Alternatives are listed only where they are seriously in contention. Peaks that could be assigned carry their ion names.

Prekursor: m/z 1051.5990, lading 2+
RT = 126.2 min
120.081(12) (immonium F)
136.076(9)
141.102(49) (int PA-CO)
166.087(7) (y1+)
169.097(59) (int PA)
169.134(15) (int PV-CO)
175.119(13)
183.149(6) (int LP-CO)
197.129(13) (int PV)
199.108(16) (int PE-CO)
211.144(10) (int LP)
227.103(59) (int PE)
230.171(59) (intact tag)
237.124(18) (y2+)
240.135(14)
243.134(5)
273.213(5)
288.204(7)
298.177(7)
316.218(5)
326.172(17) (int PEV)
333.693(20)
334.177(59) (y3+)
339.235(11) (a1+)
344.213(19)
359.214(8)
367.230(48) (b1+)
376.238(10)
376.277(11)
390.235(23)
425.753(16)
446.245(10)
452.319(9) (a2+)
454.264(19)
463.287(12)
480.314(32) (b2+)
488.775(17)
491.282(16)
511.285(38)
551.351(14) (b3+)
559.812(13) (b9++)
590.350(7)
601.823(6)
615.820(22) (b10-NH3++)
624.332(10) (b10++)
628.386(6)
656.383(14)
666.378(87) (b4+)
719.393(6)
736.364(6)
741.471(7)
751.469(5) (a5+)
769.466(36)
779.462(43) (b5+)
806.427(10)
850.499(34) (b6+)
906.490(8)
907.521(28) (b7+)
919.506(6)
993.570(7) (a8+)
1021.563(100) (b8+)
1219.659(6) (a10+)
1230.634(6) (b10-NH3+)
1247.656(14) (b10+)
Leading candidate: (tmt)-HIADLAGNPEVILPVPAF
P(correct): 99%
Modified residues: a TMT 6/10/11-plex tag on the N-terminus; Monoisotopic mass: 2101.1775 Da; Mass error: +2.8 ppm; Bond coverage: 13 of 17; Specificity: one end was not made by the enzyme; Order not fixed by the main ion series: V11-V15

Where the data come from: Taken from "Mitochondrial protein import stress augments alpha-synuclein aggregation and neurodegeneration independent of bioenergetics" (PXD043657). Origin (species): Mus musculus. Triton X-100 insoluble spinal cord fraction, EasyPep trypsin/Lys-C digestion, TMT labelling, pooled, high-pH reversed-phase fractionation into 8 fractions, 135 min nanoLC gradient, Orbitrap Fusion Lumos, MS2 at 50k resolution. Recorded for this sample: material: spinal cord, Triton X-100 insoluble fraction; extract: 0.5% Triton X-100 insoluble fraction. Enzyme: trypsin. Mass spectrometer: Orbitrap Fusion Lumos.